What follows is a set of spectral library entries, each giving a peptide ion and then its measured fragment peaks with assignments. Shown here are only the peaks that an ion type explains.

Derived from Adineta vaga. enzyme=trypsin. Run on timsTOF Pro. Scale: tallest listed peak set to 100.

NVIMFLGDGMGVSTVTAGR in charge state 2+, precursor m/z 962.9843
214.12 10 b2+
327.20 100 b3+
392.20 9 int. IMF
404.23 46 y4+
430.25 14 a4+
458.24 90 b4+
503.30 19 y5+
577.31 31 a5+
588.29 13 b5-NH3+
604.29 10 y13++
604.34 14 y6+
605.31 96 b5+
673.37 13 y7-H2O+
690.40 15 a6+
691.38 94 y7+
701.37 15 b6-NH3+
718.40 90 b6+
758.39 11 b7-NH3+
775.42 11 b7+
790.44 16 y8+
799.89 17 y16++
847.47 94 y9+
856.43 10 y17++
890.43 8 b8+
947.47 14 b9+
978.50 35 y10+
1035.52 45 y11+
1078.50 18 b10+
1150.54 16 y12+
1207.57 92 y13+
1320.65 35 y14+
1467.72 12 y15+
Assignment confidence: 0.99

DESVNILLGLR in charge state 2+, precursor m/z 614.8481
217.09 6 a2+
245.08 6 b2+
301.15 7 int. SVN
314.10 33 b3-H2O+
345.23 15 y3+
413.16 11 b4-H2O+
458.31 36 y4+
528.19 9 b5-NH3+
571.39 62 y5+
605.85 6 precursor-H2O++
641.28 7 b6-NH3+
684.47 57 y6+
798.52 100 y7+
884.47 7 b8+
897.59 42 y8+
967.59 5 y9-NH3+
984.62 20 y9+
985.62 21 y9+ isotope
1095.65 8 y10-H2O+
Assignment confidence: 0.99